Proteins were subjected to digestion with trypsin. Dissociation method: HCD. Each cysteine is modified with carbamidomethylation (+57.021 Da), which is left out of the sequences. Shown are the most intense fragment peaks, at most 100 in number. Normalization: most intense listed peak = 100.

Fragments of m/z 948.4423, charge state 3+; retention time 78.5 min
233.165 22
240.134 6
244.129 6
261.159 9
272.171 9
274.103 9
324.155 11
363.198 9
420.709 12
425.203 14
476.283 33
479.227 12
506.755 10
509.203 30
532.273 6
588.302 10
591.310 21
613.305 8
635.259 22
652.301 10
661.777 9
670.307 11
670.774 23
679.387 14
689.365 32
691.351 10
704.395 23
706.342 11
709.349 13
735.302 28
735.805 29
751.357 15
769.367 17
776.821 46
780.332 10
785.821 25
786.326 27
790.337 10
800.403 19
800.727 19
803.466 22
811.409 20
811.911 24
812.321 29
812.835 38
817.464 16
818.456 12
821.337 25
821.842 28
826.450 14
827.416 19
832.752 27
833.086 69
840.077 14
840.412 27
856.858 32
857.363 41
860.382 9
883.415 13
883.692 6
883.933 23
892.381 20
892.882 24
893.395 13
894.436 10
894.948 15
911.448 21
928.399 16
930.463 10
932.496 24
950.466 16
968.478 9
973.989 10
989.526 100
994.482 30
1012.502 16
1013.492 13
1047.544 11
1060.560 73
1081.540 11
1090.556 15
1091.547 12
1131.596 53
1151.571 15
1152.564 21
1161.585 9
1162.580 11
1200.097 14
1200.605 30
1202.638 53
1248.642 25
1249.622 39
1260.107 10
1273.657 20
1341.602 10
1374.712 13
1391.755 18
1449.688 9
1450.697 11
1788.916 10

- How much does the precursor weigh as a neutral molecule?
  The m/z less the proton mass (1.00728), all multiplied by 3, is 2842.305 Da.

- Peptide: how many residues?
  It has 27 residues.

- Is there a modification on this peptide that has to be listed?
  Yes. Mods: oxidation on M2.

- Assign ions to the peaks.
  y3 = 363.20; y4 = 476.28; y5 = 591.31; y6 = 704.40; y7 = 803.47; y8 = 932.50; y9 = 989.53; y10 = 1060.56; y11 = 1131.60; y12 = 1202.64; y13 = 1273.66; y14 = 1374.71; b11^2+ = 635.26; b12^2+ = 670.77; b13^2+ = 735.30; b14^2+ = 785.82; b15^2+ = 821.34; b16^2+ = 856.86; b17^2+ = 892.38; b12-H2O^2+ = 661.78; b14-H2O^2+ = 776.82; b15-NH3^2+ = 812.84; TAA internal = 244.13; SDA internal = 274.10; b13^2+ 13C = 735.81; b14^2+ 13C = 786.33; b15^2+ 13C = 821.84; b16^2+ 13C = 857.36; b17^2+ 13C = 892.88

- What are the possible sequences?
  HM[Oxidation]LTHTDSQSDAETAAAAGEVLDLTSR
Confidence: confident

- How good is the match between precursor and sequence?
  We calculate m/z 948.4419, so the error is +0.4 ppm.